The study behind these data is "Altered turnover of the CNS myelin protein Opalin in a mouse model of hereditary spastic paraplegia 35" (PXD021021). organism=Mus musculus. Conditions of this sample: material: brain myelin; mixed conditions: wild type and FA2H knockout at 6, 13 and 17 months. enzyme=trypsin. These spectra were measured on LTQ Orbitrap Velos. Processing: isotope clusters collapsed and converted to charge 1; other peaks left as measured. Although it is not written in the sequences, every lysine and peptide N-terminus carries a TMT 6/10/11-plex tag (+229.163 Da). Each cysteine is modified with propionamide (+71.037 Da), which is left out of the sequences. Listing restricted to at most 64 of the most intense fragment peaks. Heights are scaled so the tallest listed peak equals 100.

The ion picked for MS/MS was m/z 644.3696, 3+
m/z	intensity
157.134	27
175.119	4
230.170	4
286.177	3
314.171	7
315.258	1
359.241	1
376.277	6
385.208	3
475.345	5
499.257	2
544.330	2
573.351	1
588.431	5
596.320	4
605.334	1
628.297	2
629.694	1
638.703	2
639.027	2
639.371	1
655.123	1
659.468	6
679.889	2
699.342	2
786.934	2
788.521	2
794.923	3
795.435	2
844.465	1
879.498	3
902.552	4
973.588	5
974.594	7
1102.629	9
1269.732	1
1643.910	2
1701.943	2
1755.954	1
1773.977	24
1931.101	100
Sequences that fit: {"LTEAAEQNKEAIR": 0.90}
Mods: only the fixed ones
Formula: C77[13C]8H145N21[15N]2O27
Theoretical neutral mass: 1930.0889 Da
Precursor error: -1.0 ppm
Intensity explained: 48%
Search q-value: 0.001
Source protein: Neurofilament medium polypeptide (Nefm, P08553)
Position in protein: 297-309
Organism: Mus musculus
Labelled peaks: 175.119 y1; 230.170 cleaved tag; 315.258 a1; 359.241 y3; 544.330 y7^2; 573.351 b3; 638.703 precursor-NH3^3; 679.889 y10^2; 786.934 b10^2; 794.923 y12^2; 844.465 b6; 1269.732 y9-H2O; 1643.910 b11; 1931.101 precursor